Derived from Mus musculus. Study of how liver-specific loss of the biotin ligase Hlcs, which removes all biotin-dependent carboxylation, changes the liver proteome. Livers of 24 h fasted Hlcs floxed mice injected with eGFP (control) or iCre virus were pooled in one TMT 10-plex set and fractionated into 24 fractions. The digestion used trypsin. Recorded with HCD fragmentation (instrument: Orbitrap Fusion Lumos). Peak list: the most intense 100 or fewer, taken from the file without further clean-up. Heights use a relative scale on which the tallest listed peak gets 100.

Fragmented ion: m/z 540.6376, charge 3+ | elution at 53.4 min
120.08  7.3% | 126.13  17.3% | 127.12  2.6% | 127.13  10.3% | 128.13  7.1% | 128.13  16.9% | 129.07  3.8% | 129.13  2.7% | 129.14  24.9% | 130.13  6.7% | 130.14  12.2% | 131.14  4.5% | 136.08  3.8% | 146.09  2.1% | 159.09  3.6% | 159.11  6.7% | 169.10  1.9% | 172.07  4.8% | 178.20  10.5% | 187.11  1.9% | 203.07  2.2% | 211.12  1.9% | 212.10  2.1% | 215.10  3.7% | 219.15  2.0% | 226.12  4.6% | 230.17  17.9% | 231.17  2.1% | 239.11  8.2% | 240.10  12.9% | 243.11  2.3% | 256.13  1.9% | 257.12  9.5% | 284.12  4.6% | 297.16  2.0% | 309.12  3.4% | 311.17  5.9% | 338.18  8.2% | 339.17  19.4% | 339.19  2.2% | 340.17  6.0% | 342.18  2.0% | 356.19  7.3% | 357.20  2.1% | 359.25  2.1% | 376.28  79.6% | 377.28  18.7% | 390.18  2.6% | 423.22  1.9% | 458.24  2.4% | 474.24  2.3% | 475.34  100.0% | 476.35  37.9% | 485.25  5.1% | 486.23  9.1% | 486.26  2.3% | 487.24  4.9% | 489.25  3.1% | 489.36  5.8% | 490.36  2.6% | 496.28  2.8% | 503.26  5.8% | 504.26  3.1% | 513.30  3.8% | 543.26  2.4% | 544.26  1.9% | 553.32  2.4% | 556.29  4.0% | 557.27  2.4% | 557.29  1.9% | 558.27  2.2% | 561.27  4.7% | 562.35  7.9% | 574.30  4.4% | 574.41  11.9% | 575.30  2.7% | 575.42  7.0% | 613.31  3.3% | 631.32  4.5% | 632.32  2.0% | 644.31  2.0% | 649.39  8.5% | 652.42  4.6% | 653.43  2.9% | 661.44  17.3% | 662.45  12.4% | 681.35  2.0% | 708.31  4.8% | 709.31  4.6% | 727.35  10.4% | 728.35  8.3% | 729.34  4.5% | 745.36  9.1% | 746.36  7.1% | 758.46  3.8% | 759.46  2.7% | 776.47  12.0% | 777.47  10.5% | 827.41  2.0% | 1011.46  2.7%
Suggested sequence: QQVFAGNVDSVVK(tmt)
Confidence: firm
Modified residues: a TMT 6/10/11-plex tag on K13
Calculated mass: 1618.8882 Da
Mass error: +1.7 ppm
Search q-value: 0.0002
Organism: Mus musculus
Order not fixed by the main ion series: none
Marked peaks: y1 = 376.28; y2 = 475.34; y3 = 574.41; y4 = 661.44; y5 = 776.47; b2 = 257.12; b3 = 356.19; b4 = 503.26; b5 = 574.30; b6 = 631.32; b7 = 745.36; y1-17 = 359.25; y5-18 = 758.46; b2-18 = 239.11; b2-17 = 240.10; b3-18 = 338.18; b3-17 = 339.17; b4-18 = 485.25; b4-17 = 486.23; b5-18 = 556.29; b5-17 = 557.27; b6-18 = 613.31; b7-18 = 727.35; b8-17 = 827.41; internal-AG = 129.07; internal-SV-28 = 159.11; internal-SV-18 = 169.10; internal-GN = 172.07; internal-SV = 187.11; internal-DS = 203.07; internal-VD = 215.10; internal-AGN = 243.11; internal-AGNV = 342.18; internal-FAGN = 390.18; immonium F = 120.08; whole tag = 230.17; reporter ion = 126.13; reporter ion = 127.12; reporter ion = 127.13; reporter ion = 128.13; reporter ion = 128.13; reporter ion = 129.13; reporter ion = 129.14; reporter ion = 130.13; reporter ion = 130.14; reporter ion = 131.14; whole tag iso1 = 231.17; b3-18 iso1 = 339.19; b3-17 iso1 = 340.17; b3 iso1 = 357.20; y1 iso1 = 377.28; y2 iso1 = 476.35; b4-18 iso1 = 486.26; b4-17 iso1 = 487.24; b4 iso1 = 504.26; b5-18 iso1 = 557.29; b5 iso1 = 575.30; y3 iso1 = 575.42; b6 iso1 = 632.32; y4 iso1 = 662.45; b7-18 iso1 = 728.35; b7 iso1 = 746.36; y5-18 iso1 = 759.46; y5 iso1 = 777.47